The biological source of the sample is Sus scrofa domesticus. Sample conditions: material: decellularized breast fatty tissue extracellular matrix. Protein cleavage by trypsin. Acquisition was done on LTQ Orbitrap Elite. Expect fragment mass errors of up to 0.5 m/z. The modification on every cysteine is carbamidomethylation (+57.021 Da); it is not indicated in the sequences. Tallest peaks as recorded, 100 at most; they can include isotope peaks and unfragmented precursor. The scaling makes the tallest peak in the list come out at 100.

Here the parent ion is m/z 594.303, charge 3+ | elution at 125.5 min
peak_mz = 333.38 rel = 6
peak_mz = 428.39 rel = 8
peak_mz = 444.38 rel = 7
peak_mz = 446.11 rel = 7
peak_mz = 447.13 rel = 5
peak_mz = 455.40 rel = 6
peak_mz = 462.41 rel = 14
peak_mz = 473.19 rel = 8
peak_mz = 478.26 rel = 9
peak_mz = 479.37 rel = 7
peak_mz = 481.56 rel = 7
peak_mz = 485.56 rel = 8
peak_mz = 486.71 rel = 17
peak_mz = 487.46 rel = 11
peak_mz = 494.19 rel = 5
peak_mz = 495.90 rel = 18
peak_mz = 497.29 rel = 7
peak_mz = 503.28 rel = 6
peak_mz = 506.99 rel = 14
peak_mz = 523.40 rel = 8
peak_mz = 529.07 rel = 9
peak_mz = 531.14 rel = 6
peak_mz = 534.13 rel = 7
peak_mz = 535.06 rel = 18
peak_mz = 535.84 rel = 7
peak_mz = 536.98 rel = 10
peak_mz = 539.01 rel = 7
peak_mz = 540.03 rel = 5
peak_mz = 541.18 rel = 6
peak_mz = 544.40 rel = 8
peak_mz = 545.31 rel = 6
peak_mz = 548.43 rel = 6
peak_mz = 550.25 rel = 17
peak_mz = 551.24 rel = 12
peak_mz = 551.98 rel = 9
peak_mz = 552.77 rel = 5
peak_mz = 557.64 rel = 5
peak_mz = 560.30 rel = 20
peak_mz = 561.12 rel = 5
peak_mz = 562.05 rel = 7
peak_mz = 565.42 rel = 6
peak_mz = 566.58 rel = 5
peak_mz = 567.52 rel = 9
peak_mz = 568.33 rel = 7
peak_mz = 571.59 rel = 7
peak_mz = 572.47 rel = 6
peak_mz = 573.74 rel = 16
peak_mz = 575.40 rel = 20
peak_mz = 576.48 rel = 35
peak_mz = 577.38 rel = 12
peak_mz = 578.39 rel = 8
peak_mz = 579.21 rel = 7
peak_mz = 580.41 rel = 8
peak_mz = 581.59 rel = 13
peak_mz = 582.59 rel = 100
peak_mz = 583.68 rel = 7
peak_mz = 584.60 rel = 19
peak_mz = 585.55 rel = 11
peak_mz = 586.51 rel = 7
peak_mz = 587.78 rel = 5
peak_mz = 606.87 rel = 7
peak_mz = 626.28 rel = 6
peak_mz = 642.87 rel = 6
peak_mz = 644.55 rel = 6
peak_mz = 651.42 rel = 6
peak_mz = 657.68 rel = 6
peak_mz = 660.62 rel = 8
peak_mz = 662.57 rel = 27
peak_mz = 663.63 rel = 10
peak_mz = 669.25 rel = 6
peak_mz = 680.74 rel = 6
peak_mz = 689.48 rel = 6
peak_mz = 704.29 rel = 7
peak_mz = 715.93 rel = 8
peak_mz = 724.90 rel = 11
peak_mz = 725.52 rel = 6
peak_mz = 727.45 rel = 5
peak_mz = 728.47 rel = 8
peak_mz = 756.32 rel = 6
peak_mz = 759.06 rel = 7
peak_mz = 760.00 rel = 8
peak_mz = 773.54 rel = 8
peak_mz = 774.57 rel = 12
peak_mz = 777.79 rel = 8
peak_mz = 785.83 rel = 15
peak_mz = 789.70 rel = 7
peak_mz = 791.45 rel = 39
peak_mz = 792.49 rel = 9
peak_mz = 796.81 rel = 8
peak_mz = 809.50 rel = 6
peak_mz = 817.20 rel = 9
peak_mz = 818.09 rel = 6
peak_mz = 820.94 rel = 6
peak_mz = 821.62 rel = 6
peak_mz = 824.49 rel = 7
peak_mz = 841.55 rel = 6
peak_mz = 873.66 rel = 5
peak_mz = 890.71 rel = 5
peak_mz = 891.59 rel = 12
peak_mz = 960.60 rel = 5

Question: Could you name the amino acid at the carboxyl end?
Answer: K, lysine.

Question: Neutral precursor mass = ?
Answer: 1779.887 Da, from (m/z − 1.00728) × 3.

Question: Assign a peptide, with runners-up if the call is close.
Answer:
  KLQDFASTVESLEEGK 99%

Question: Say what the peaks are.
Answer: 333.38 y3, 462.41 y4, 575.40 y5, 662.57 y6, 791.45 y7, 891.59 b8, 495.90 b9++, 560.30 b10++, 660.62 b12++, 724.90 b13++, 715.93 b13-H2O++, 773.54 b7-NH3 or y7-H2O, 663.63 y6 13C, 792.49 y7 13C

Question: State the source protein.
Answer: Myosin-11 (A0A480XQF0), residues 1409 to 1424 (not unique: other genes encoding it, 24).

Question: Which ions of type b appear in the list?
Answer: b8, b9, b10, b12 and b13.